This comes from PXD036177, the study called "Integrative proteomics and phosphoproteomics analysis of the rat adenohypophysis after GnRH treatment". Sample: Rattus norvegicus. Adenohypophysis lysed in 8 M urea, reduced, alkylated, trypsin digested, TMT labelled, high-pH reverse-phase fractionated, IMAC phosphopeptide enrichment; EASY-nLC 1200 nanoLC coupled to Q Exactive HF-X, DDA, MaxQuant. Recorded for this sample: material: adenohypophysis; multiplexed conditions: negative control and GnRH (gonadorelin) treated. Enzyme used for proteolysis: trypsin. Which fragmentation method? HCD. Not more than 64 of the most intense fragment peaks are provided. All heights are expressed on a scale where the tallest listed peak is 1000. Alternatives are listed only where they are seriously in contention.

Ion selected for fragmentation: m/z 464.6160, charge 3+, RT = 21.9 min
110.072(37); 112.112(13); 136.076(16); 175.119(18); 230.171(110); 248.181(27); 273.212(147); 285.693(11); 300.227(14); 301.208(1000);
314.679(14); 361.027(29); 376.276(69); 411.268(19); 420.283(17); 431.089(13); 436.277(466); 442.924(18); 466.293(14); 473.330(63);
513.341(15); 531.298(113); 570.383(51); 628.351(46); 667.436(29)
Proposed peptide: [TMT6plex]-ATEPPPPPK[TMT6plex] [confident, 99%]
Modified residues: a TMT 6/10/11-plex tag on the N-terminus and a TMT 6/10/11-plex tag on K9
Formula: C59[13C]8H108N12[15N]2O17
Precursor error: +2.6 ppm
Matched intensity: 69%
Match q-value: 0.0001
Order taken from the database: T2-E3
Ion assignments:
whole tag	230.171
a1	273.212
y3²⁺	285.693
b1	301.208
y1	376.276
y2	473.330
b3	531.298
y3	570.383
b4	628.351
y4	667.436